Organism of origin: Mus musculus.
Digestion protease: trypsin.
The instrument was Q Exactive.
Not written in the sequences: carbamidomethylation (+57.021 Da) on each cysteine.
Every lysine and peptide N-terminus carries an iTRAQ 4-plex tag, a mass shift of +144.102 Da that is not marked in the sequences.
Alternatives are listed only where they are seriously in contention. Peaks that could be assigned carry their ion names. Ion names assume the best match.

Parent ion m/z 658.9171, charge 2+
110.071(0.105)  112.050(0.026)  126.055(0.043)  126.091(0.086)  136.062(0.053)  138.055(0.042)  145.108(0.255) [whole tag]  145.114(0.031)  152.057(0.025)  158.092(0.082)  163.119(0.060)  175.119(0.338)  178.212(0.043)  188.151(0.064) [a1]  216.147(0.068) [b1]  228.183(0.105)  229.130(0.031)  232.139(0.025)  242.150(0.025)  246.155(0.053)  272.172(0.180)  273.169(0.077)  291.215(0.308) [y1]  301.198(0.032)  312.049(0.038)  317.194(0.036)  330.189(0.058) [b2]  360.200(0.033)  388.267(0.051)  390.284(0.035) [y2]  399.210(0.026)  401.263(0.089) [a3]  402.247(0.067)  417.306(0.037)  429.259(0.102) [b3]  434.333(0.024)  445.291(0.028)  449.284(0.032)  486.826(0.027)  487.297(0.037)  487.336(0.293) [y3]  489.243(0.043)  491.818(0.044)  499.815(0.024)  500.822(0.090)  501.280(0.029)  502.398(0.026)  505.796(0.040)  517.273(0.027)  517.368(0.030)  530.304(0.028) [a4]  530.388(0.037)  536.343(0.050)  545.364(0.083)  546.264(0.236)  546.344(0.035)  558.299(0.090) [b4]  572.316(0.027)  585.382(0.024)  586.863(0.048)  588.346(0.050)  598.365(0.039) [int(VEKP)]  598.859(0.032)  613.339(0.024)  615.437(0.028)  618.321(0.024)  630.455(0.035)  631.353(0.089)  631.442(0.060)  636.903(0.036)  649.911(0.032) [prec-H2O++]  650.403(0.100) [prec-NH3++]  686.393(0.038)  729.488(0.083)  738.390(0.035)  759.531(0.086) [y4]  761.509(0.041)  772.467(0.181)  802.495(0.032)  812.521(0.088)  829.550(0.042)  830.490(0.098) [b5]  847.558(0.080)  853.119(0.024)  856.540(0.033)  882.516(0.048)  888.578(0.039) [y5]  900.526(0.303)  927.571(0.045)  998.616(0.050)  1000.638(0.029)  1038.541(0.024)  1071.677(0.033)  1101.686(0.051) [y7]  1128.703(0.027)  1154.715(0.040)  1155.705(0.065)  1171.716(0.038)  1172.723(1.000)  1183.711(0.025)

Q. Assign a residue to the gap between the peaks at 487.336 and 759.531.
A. Spacing 272.195 -> lysine (K) with an iTRAQ 4-plex tag, residue mass 272.197.

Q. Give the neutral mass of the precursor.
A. The value is 1315.820 Da, the product of (m/z − 1.00728) and 2.

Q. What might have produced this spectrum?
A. ANVEKPVK - very high